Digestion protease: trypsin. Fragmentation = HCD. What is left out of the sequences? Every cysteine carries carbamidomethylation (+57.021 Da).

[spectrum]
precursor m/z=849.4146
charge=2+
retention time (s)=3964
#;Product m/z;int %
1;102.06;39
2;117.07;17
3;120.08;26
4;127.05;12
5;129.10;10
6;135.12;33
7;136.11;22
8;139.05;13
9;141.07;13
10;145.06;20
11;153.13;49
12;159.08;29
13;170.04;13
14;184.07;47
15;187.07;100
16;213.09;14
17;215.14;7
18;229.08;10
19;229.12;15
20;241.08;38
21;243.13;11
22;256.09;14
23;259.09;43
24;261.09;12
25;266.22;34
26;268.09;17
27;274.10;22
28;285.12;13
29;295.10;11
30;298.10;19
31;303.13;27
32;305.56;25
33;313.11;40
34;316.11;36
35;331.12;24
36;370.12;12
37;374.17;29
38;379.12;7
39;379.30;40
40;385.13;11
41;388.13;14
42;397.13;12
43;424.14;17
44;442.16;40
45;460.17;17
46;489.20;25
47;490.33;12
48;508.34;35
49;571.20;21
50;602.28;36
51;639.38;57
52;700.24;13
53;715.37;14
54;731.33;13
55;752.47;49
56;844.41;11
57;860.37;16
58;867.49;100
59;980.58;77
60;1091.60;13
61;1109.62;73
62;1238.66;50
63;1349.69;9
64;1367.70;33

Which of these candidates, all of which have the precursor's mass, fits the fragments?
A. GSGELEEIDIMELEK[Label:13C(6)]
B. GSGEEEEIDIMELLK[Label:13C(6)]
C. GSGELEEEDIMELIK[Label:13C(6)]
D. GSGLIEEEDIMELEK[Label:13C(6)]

Select B (GSGEEEEIDIMELLK[Label:13C(6)]). How many b and y ions match? 4 for A, 14 for B, 10 for C and 2 for D.

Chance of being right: 0.99
Fragment matches: y1 +K[Label:13C(6)] at 153.13 | y2 +L at 266.22 | y3 +L at 379.30 | y4 +E at 508.34 | y5 +M at 639.38 | y6 +I at 752.47 | y7 +D at 867.49 | y8 +I at 980.58 | y9 +E at 1109.62 | y10 +E at 1238.66 | y11 +E at 1367.70 | b2 +GS at 145.06 | b4 +GE at 331.12 | b5 +E at 460.17 | y1-H2O at 135.12 | y1-NH3 at 136.11 | y4-H2O at 490.33 | y9-H2O at 1091.60 | y11-H2O at 1349.69 | b2-H2O at 127.05 | b3-H2O at 184.07 | b4-H2O at 313.11 | b5-H2O at 442.16 | b6-H2O at 571.20 | b7-H2O at 700.24 | a2 at 117.07 | a4 at 303.13 | int GE-CO at 159.08 | int GE at 187.07 | int EI-CO at 215.14 | int ID at 229.12 | int EE-H2O at 241.08 | int EI at 243.13 | int SGE-H2O at 256.09 | int EE at 259.09 | int ME at 261.09 | int SGE at 274.10 | int GEE-H2O at 298.10 | int GEE at 316.11 | int EEE-H2O at 370.12 | int IME at 374.17 | int EEE at 388.13 | int DIME at 489.20 | imm. E at 102.06